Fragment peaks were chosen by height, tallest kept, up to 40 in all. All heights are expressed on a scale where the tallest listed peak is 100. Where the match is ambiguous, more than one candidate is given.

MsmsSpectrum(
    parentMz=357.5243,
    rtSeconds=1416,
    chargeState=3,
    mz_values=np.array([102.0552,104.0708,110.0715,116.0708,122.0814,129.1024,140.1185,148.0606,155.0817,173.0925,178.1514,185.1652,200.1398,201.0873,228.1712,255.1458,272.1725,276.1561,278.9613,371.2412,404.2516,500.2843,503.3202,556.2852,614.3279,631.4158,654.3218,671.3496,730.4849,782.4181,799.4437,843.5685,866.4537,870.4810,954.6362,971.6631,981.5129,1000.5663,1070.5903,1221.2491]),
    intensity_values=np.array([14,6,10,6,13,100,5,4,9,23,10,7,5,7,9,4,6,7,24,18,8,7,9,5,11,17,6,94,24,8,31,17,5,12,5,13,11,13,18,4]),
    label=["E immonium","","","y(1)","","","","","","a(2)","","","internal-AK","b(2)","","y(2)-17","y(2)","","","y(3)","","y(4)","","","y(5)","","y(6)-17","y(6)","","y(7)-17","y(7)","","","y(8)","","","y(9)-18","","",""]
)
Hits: {"AEAKGNEVRP": 0.99}
Molecular formula: C44H75N15O16 | Calculated mass: 1069.5516 Da | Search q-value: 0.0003

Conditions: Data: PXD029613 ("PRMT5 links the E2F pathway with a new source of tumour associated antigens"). The analysed material came from Homo sapiens. Sample conditions: strain: HCT116; material: colon cancer cells. No protease was used to prepare these peptides. The spectra were recorded on Orbitrap Fusion Lumos.